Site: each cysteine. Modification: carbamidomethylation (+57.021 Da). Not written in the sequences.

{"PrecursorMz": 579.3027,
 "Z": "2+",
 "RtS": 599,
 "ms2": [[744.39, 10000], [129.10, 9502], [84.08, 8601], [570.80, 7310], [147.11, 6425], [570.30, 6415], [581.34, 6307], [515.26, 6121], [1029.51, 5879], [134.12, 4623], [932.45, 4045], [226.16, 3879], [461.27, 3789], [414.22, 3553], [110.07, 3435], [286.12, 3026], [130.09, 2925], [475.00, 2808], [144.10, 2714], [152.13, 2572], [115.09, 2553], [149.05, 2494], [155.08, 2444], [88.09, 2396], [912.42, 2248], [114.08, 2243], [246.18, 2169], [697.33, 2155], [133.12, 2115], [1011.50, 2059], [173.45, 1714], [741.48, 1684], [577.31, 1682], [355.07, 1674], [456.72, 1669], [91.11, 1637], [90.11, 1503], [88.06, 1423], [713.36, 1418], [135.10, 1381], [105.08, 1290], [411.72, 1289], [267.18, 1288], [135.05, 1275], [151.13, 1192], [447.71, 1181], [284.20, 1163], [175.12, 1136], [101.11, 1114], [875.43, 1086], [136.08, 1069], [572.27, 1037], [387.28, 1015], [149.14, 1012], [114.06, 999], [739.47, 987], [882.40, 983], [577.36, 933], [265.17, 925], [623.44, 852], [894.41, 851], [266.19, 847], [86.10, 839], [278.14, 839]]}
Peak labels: 147.11 is y1 +K | 246.18 is y2 +V | 461.27 is y4 +NT | 744.39 is y7 +PAD | 875.43 is y8 +M | 932.45 is y9 +G | 1029.51 is y10 +P | 515.26 is y10^2 | 226.16 is b2 +KP | 414.22 is b4 +GM | 697.33 is b7 +PAD | 912.42 is b9 +NT | 456.72 is b9^2 | 1011.50 is b10 +V | 129.10 is y1-H2O | 130.09 is y1-NH3 | 265.17 is b3-H2O | 894.41 is b9-H2O | 447.71 is b9-H2O^2 | 101.11 is a1 | 570.30 is prec-H2O^2 | 570.80 is prec-NH3^2 | 155.08 is PG internal | 286.12 is PGM internal | 84.08 is immonium K-NH3
Possible sequences:
- KPGMPADNTVK | 99%
Bonds covered: 7 of 10
Observed mass: 1156.591 Da

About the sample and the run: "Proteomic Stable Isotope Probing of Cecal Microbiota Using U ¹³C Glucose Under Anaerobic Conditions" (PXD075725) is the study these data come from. Conditions of this sample: organism: mouse cecal microbiota; treatment: 100% U-13C glucose labelling; medium: deoxygenated M9 medium with 0.3 g/L sodium thioglycolate; setting: anaerobic incubation. The proteins underwent trypsin digestion. Instrument: Orbitrap Fusion Lumos; fragmentation: HCD.